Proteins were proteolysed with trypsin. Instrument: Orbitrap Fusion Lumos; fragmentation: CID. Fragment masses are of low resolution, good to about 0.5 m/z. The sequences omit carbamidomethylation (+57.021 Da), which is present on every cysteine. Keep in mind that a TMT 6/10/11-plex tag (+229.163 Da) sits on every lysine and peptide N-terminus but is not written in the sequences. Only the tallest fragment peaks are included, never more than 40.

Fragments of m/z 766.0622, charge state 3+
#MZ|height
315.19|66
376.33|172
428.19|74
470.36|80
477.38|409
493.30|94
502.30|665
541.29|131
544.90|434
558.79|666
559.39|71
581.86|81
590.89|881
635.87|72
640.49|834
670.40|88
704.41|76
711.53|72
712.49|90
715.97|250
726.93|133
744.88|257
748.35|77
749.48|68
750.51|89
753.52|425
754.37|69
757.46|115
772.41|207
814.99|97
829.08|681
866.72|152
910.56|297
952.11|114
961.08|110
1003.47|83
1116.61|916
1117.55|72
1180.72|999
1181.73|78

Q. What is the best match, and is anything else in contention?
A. {"TGDHTM(ox)DIPGCLLYTK": "98%"}

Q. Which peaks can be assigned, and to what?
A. [(376.33, "y1+"), (477.38, "y2+"), (493.30, "b7-H2O++"), (502.30, "b7++"), (558.79, "b8++"), (581.86, "y8-H2O++"), (590.89, "y8++"), (635.87, "b10++"), (640.49, "y3+"), (715.97, "b11++"), (753.52, "y4+"), (754.37, "y4+ isotope"), (772.41, "b12++"), (829.08, "b13++ or y12++"), (866.72, "y5+"), (910.56, "b14++"), (952.11, "b15-H2O++"), (961.08, "b15++"), (1003.47, "b7+"), (1116.61, "b8+"), (1117.55, "b8+ isotope"), (1180.72, "y8+"), (1181.73, "y8+ isotope")]

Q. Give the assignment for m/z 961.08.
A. m/z 961.08: b15++, the first 15 residues (TGDHTMDIPGCLLYT), charge 2+.

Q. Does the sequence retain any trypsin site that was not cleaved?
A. None.

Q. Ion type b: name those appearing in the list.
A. b7, b8, b10, b11, b12, b14 and b15.